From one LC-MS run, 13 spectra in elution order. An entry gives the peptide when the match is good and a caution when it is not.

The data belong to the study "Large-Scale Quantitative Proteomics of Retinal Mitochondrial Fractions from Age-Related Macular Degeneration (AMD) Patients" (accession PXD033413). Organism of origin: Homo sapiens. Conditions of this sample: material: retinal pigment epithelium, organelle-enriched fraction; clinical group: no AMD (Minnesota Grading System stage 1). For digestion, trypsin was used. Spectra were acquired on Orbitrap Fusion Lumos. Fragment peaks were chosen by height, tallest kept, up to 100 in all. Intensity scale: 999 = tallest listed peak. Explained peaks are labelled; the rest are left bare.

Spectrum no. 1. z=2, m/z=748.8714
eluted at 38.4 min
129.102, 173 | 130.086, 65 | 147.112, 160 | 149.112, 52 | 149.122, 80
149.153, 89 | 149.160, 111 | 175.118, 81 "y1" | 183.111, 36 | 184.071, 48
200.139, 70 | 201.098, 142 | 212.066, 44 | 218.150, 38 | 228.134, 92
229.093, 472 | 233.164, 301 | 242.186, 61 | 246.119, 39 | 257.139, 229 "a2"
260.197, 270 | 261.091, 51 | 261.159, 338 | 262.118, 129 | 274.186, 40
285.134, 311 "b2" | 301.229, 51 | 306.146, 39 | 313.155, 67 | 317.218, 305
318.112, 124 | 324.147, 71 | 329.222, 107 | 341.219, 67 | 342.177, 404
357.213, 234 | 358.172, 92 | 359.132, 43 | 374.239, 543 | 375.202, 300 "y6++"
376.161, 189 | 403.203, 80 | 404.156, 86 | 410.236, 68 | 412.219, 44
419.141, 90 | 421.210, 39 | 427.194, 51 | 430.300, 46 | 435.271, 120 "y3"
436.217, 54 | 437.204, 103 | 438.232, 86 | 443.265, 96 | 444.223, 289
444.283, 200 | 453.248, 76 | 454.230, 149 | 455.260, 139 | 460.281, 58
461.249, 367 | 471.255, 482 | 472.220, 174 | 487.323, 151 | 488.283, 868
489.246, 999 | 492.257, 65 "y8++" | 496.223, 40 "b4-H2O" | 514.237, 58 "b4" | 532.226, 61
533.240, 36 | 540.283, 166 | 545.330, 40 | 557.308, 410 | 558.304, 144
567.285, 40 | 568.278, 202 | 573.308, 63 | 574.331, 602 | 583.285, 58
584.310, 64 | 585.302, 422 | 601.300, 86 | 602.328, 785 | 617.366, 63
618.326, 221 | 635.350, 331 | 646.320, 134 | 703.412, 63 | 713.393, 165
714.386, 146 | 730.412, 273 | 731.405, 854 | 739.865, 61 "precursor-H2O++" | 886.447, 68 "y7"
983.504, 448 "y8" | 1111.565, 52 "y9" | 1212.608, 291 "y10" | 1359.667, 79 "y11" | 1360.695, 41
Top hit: HFTQPHAQDFLR - 90%
Molecular formula: C68H97N21O18
Bond coverage: 8 of 11

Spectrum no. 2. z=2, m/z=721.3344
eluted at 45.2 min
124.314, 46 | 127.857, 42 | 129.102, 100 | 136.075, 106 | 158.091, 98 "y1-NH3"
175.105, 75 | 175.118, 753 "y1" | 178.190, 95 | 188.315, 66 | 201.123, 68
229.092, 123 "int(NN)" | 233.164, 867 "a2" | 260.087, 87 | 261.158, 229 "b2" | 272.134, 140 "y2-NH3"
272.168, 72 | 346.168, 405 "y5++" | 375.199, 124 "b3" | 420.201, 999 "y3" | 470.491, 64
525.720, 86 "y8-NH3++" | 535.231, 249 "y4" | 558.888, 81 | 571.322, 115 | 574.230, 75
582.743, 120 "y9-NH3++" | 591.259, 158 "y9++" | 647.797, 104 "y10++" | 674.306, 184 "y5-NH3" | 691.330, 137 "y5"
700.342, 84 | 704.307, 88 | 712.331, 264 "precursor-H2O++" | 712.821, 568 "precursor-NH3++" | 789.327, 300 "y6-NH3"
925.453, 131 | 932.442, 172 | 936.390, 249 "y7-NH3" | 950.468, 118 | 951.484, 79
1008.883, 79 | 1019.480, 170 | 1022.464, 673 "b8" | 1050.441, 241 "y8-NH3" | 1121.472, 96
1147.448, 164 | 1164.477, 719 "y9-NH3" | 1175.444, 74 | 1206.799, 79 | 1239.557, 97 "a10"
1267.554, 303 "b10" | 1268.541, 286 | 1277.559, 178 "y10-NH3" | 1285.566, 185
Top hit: FLNNFDRDMNR - 99%
Molecular formula: C61H92N20O19S
Bond coverage: 7 of 10

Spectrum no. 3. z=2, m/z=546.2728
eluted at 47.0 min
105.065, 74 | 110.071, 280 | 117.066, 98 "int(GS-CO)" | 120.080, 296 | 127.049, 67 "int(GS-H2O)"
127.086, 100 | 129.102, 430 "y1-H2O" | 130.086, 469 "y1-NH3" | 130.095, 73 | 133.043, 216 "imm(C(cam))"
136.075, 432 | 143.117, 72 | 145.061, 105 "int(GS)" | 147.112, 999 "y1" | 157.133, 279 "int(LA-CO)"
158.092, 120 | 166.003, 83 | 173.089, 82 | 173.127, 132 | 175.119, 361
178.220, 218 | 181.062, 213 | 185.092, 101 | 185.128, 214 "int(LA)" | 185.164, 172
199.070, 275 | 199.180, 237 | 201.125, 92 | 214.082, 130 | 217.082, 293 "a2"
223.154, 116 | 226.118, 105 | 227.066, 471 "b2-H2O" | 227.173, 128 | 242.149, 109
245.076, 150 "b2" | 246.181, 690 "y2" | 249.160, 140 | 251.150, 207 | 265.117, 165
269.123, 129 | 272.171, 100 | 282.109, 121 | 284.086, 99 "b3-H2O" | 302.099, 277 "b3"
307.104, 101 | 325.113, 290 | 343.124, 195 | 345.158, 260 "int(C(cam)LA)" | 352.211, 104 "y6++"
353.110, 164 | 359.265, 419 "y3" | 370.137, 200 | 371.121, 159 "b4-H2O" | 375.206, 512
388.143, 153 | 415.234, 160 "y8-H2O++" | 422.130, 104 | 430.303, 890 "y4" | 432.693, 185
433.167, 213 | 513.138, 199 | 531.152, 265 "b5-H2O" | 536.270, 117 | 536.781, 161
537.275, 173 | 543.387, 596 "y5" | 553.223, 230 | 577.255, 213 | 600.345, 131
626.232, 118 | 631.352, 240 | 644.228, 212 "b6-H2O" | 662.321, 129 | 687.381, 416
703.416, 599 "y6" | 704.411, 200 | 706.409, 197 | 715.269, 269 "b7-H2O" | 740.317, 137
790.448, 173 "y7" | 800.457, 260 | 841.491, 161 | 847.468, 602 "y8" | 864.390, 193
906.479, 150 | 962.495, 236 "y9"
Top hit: EDGSC(cam)LALVK - 99%
Molecular formula: C45H78N12O17S
Bond coverage: 9 of 9

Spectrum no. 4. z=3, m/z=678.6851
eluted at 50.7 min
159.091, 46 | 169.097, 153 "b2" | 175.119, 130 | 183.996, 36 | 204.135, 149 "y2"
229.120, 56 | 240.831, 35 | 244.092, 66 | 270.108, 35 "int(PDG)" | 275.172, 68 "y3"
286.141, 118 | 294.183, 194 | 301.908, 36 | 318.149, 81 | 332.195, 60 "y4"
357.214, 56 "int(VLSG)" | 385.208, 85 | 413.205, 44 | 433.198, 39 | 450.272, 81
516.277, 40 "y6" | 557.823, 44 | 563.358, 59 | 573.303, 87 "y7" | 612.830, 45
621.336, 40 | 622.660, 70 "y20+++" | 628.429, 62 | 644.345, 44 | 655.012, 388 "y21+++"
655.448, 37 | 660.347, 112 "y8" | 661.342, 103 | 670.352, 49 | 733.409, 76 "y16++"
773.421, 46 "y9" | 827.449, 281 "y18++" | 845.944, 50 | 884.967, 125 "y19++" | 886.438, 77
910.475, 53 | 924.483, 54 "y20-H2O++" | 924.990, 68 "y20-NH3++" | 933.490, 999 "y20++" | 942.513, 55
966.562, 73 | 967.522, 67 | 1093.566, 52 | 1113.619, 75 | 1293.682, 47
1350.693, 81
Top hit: APPDGMSGPRPVVLSGPSGAGK - 90%
Molecular formula: C87H144N26O28S
Bond coverage: 12 of 21

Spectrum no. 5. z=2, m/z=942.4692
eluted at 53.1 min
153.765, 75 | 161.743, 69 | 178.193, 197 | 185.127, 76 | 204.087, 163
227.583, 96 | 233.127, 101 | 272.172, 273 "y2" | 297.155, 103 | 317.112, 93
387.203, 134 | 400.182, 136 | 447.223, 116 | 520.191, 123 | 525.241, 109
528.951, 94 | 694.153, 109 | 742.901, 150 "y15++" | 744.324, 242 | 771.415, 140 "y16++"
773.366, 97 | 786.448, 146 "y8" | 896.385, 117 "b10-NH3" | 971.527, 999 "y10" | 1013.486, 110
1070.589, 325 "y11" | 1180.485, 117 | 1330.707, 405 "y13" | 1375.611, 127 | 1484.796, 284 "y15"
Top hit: NGNGGPGPYVGQAGTATLPR - 90%
Molecular formula: C80H126N26O27
Bond coverage: 7 of 19

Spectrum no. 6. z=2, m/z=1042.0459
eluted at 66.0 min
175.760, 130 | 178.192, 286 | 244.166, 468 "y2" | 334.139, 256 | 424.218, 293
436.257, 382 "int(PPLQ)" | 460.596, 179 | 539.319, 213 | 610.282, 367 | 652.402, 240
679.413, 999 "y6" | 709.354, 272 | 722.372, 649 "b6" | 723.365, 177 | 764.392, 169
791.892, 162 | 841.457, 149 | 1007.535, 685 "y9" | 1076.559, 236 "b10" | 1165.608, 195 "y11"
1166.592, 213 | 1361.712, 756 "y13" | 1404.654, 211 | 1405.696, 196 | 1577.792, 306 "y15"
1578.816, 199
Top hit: KTYITDPVSAPC(cam)APPLQPK - 90%
Molecular formula: C94H151N23O28S
Bond coverage: 6 of 18

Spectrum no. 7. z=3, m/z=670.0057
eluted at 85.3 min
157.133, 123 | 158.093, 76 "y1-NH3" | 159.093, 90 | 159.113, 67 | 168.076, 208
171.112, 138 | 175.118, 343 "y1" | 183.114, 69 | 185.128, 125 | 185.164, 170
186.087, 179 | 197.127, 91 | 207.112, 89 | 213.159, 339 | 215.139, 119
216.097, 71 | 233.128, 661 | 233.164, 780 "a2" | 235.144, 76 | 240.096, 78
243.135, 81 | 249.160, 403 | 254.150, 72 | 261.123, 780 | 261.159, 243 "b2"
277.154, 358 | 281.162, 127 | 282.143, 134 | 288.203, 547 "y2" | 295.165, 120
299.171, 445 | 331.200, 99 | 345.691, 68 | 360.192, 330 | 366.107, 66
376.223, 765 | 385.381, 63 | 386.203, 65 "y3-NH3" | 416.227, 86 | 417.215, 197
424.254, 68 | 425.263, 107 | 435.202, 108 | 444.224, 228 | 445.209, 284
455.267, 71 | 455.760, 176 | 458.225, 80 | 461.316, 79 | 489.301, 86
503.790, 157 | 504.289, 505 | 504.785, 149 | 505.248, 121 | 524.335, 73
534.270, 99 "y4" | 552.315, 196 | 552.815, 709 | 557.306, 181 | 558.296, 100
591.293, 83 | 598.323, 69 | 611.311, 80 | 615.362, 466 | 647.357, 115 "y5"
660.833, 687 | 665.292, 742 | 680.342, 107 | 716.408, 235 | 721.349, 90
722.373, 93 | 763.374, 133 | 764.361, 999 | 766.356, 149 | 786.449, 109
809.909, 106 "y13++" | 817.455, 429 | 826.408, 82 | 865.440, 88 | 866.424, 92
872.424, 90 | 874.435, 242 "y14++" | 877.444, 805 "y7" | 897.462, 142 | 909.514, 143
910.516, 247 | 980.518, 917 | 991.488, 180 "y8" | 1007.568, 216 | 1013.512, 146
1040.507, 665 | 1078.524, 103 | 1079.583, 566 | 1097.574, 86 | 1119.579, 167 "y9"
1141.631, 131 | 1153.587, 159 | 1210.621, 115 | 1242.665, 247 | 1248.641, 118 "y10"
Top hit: FIELEQEKNTELMDLR - 99%
Molecular formula: C87H142N22O30S
Bond coverage: 10 of 15
Apparently also in the isolation window: QGLYLVTEMER/2 at m/z 669.84, with 186.09 = b2, 299.17 = b3, 435.20 = y3, 665.29 = y5, 764.36 = y6, 1040.51 = y8, 1153.59 = y9

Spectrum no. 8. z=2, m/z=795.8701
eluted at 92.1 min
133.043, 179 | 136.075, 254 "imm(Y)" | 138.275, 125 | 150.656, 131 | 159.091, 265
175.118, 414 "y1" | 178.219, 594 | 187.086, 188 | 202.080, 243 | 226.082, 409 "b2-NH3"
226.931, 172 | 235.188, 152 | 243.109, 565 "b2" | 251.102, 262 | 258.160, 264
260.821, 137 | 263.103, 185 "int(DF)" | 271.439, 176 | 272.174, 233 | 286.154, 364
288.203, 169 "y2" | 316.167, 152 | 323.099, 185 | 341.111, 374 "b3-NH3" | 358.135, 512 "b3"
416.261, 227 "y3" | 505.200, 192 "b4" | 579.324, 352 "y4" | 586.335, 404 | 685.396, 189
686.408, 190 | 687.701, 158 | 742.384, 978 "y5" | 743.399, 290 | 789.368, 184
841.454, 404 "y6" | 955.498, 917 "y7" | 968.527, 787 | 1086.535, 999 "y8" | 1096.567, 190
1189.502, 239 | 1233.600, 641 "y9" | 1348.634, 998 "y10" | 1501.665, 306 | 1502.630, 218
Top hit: NQDFMNVYYQIR - 99%
Molecular formula: C71H103N19O21S
Bond coverage: 10 of 11

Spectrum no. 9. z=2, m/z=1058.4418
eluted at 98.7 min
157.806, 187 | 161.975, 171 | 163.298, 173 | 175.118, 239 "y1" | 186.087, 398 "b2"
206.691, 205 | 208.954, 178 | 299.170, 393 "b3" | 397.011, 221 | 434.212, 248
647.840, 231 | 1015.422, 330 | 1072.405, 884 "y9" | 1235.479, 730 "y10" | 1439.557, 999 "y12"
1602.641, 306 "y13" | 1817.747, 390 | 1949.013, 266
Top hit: NALTNYGFYGC(cam)YC(cam)GWGGR - 90%
Molecular formula: C94H126N26O27S2
Bond coverage: 7 of 17

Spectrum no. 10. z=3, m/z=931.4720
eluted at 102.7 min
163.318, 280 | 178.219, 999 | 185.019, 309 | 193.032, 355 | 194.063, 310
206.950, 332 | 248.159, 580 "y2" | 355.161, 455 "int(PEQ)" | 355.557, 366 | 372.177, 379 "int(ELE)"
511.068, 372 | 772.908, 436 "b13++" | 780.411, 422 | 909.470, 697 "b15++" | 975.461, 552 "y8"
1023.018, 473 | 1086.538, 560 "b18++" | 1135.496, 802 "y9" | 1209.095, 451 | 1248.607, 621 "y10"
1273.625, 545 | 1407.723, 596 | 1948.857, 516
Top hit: SRPVIIQELENQHLC(cam)PEQMLETK - 60%

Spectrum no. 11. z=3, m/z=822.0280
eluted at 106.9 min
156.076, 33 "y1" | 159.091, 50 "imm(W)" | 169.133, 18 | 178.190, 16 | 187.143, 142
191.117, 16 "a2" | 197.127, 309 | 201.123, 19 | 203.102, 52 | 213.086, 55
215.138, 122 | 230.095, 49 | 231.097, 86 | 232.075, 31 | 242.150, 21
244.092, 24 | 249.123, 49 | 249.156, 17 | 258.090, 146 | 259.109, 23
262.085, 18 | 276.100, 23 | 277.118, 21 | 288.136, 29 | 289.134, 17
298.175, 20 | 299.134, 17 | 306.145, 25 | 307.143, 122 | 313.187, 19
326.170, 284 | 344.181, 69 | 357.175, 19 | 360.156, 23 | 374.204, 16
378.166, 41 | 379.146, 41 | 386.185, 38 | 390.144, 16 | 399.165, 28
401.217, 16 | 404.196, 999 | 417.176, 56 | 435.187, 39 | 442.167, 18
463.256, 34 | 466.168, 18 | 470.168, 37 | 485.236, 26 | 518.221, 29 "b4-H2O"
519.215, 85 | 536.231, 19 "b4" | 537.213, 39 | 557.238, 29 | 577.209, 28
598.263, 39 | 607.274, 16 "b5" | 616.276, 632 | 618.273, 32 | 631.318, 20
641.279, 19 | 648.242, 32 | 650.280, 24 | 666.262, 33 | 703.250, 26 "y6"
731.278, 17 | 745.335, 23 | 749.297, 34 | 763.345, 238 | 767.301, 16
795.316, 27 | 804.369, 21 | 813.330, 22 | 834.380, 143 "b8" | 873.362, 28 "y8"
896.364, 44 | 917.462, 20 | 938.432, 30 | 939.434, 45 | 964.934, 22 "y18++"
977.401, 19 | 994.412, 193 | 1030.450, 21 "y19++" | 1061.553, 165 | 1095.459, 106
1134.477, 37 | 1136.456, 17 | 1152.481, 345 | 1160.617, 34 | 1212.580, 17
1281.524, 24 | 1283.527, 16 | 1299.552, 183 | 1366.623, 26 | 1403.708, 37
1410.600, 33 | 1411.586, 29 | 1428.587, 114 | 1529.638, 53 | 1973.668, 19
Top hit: AFWMAIGGDRDEIEGLSSDEEH - 90%
Molecular formula: C105H154N28O39S
Bond coverage: 7 of 21
Apparently also in the isolation window: LQDQVPETIETLMK/2 at m/z 822.93, with 242.15 = b2, 357.18 = b3, 485.24 = b4, 1061.55 = y9, 1160.62 = y10, 1403.71 = y12

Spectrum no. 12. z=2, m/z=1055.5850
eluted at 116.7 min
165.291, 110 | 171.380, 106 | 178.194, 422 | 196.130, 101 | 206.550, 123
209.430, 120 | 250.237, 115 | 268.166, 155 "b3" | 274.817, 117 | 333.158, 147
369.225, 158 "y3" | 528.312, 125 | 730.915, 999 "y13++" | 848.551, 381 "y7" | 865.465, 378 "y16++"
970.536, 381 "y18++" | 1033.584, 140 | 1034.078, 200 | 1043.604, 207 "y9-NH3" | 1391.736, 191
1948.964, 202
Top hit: GLPLPGDGEITPDLLPRPPR - 90%
Molecular formula: C95H156N26O28
Bond coverage: 6 of 19

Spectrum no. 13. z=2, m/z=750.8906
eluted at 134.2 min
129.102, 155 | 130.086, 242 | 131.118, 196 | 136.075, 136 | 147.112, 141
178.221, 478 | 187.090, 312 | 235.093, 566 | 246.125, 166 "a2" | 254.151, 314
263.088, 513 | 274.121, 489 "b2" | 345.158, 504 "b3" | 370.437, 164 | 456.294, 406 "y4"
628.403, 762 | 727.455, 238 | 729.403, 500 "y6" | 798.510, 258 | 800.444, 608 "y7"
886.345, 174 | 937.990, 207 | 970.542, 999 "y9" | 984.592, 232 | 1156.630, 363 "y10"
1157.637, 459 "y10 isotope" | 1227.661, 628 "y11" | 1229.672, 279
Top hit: LC(cam)AWGLASWPLAR - 99%
Molecular formula: C70H105N19O16S
Bond coverage: 6 of 12